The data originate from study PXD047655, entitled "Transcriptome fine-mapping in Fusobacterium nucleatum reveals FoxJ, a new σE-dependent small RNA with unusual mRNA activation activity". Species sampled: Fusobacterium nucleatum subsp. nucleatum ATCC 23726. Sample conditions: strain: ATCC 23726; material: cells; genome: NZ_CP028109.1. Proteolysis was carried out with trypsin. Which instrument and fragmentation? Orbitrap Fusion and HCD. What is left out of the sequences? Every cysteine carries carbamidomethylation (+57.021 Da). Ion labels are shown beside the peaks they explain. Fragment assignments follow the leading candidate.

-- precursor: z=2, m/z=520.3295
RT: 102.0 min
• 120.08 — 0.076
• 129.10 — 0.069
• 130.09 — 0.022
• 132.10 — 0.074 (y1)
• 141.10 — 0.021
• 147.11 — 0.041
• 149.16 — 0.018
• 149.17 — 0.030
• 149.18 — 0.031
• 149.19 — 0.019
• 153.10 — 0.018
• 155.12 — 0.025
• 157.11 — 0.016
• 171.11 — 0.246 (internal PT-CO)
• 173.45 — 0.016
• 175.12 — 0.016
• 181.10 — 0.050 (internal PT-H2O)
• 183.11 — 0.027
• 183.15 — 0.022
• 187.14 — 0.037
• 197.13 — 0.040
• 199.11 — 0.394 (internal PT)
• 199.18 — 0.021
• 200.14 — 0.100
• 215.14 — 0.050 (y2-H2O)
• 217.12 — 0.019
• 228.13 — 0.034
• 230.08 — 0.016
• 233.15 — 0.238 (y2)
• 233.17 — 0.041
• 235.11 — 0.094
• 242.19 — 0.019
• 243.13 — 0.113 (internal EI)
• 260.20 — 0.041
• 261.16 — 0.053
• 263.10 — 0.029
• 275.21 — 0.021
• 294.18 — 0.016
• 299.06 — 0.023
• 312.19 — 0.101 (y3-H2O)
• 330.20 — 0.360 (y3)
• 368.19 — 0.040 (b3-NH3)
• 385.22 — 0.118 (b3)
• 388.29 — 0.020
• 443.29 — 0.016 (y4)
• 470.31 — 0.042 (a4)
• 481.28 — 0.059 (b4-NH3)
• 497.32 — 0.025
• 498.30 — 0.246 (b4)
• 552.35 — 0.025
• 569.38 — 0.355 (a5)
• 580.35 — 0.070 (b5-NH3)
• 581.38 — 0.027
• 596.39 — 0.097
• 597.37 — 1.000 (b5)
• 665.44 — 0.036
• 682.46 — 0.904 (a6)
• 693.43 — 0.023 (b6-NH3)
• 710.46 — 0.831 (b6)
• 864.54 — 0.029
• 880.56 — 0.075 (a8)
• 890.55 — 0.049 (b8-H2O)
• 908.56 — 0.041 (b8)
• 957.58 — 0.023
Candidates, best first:
1) RVEIVIPTI - confident, 99%
Formula: C48H86N12O13 | Error: +0.7 ppm | Explained intensity: 80% | Cleavages seen: 6 of 8 | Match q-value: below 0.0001 | Protein match: OmpA family protein (HMPREF0397_0908, D5RCH3) | Protein positions: 386-394